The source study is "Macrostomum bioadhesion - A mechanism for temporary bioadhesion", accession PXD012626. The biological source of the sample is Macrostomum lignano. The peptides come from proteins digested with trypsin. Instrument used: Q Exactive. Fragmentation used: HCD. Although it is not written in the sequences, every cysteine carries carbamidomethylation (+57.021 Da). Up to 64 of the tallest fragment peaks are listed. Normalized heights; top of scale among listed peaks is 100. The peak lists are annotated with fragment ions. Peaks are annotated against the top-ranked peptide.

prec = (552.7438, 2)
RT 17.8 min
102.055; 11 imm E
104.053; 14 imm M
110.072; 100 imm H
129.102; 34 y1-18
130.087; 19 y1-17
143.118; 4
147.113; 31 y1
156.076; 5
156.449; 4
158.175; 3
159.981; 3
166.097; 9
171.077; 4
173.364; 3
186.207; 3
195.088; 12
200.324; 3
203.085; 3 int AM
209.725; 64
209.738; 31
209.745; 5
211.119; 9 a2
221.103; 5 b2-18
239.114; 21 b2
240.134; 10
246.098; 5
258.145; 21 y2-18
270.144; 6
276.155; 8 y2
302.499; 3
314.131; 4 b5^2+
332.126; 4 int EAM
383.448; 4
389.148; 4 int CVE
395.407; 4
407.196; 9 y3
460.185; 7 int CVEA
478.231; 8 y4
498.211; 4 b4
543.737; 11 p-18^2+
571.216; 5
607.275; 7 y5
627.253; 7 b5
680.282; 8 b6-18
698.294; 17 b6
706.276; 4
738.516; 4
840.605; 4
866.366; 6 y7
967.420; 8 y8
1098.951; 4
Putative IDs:
1) HTCVEAMEK (near certain, 99%)
PTMs: only the fixed ones
Elemental formula: C44H73N13O16S2
Precursor mass error: -0.8 ppm
Observed mass: 1103.473 Da
Order not shown by the fragments: C3-V4